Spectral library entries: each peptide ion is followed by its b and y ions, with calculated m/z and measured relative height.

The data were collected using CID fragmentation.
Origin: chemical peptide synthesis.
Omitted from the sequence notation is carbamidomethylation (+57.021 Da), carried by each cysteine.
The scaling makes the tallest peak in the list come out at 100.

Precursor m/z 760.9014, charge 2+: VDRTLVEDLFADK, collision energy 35
262.140 | 10 "y2"
333.177 | 16 "y3"
342.706 | 1 "b6 2+"
354.682 | 1 "y6 2+"
371.204 | 4 "b3"
464.740 | 2 "b8 2+"
472.251 | 3 "b4"
480.245 | 16 "y4"
521.282 | 2 "b9 2+"
575.803 | 3 "y10 2+"
585.336 | 10 "b5"
593.329 | 63 "y5"
594.817 | 15 "b10 2+"
630.335 | 14 "b11 2+"
653.854 | 100 "y11 2+"
684.404 | 20 "b6"
687.849 | 2 "b12 2+"
708.356 | 16 "y6"
711.367 | 4 "y12 2+"
813.446 | 22 "b7"
837.399 | 18 "y7"
928.473 | 96 "b8"
936.467 | 8 "y8"
1041.557 | 38 "b9"
1049.551 | 5 "y9"
1150.599 | 11 "y10"
1188.626 | 35 "b10"
1259.663 | 40 "b11"
1374.690 | 42 "b12"

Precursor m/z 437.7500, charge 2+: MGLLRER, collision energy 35
175.119 | 87 "y1"
189.069 | 30 "b2"
286.173 | 10 "b5 2+"
287.177 | 14 "y4 2+"
302.153 | 40 "b3"
304.162 | 25 "y2"
343.719 | 27 "y5 2+"
372.230 | 41 "y6 2+"
415.237 | 10 "b4"
460.263 | 8 "y3"
571.338 | 25 "b5"
573.347 | 13 "y4"
686.431 | 4 "y5"
700.381 | 100 "b6"
743.452 | 10 "y6"

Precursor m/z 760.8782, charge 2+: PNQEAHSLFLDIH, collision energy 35
269.161 | 32 "y2"
339.154 | 3 "b6 2+"
340.162 | 8 "b3"
382.670 | 8 "b7 2+"
384.188 | 22 "y3"
422.732 | 3 "y7 2+"
439.212 | 3 "b8 2+"
469.204 | 19 "b4"
491.261 | 3 "y8 2+"
497.272 | 16 "y4"
512.746 | 9 "b9 2+"
526.780 | 5 "y9 2+"
540.241 | 12 "b5"
569.288 | 15 "b10 2+"
591.301 | 7 "y10 2+"
626.801 | 35 "b11 2+"
644.340 | 39 "y5"
655.330 | 27 "y11 2+"
677.300 | 39 "b6"
683.344 | 24 "b12 2+"
712.352 | 45 "y12 2+"
764.332 | 1 "b7"
844.456 | 36 "y7"
877.416 | 24 "b8"
981.515 | 30 "y8"
1024.485 | 22 "b9"
1052.552 | 24 "y9"
1137.569 | 35 "b10"
1181.595 | 16 "y10"
1252.596 | 95 "b11"
1309.654 | 8 "y11"
1365.680 | 100 "b12"

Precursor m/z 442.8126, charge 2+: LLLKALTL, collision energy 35
132.102 | 4 "y1"
227.175 | 41 "b2"
233.150 | 8 "y2"
329.729 | 5 "y6 2+"
340.259 | 6 "b3"
377.265 | 10 "b7 2+"
386.271 | 4 "y7 2+"
417.271 | 1 "y4"
468.354 | 1 "b4"
545.366 | 10 "y5"
652.476 | 10 "b6"
658.450 | 100 "y6"
753.523 | 19 "b7"
771.534 | 5 "y7"

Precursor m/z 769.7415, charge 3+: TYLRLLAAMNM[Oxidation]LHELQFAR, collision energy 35
393.224 | 15 "y3"
450.738 | 38 "y7 2+"
507.280 | 15 "y8 2+"
521.283 | 31 "y4"
534.303 | 8 "b4"
580.798 | 15 "y9 2+"
634.367 | 62 "y5"
637.819 | 31 "y10 2+"
647.836 | 46 "b11 2+"
703.339 | 15 "y11 2+"
738.858 | 15 "y12 2+"
760.472 | 38 "b6"
763.410 | 62 "y6"
831.509 | 23 "b7"
837.429 | 46 "b14 2+"
887.461 | 15 "y15 2+"
893.971 | 23 "b15 2+"
900.469 | 100 "y7"
902.546 | 38 "b8"
958.000 | 15 "b16 2+"
1013.553 | 31 "y8"
1031.534 | 23 "b17 2+"
1033.586 | 31 "b9"
1067.053 | 23 "b18 2+"
1147.629 | 23 "b10"
1294.665 | 8 "b11"
1407.749 | 15 "b12"

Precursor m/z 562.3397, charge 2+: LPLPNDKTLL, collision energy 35
211.144 | 27 "b2"
245.186 | 7 "y2"
324.228 | 25 "b3"
346.234 | 1 "y3"
389.727 | 2 "b7 2+"
400.729 | 19 "y7 2+"
421.281 | 1 "b4"
440.250 | 10 "b8 2+"
457.271 | 27 "y8 2+"
474.329 | 13 "y4"
496.792 | 41 "b9 2+"
505.798 | 57 "y9 2+"
535.324 | 3 "b5"
589.356 | 2 "y5"
650.351 | 11 "b6"
703.398 | 3 "y6"
778.446 | 21 "b7"
800.451 | 100 "y7"
879.493 | 10 "b8"
913.535 | 19 "y8"
992.578 | 14 "b9"
1010.588 | 3 "y9"

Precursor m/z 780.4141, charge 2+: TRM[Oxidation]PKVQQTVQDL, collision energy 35
258.156 | 3 "b2"
375.187 | 7 "y3"
405.191 | 7 "b3"
543.790 | 2 "b9 2+"
575.304 | 7 "y5"
593.324 | 7 "b10 2+"
630.339 | 8 "b5"
657.353 | 17 "b11 2+"
703.362 | 3 "y6"
714.867 | 100 "b12 2+"
729.408 | 18 "b6"
831.421 | 7 "y7"
857.466 | 10 "b7"
930.489 | 3 "y8"
985.525 | 10 "b8"
1086.572 | 3 "b9"
1155.637 | 7 "y10"
1185.641 | 17 "b10"
1302.672 | 3 "y11"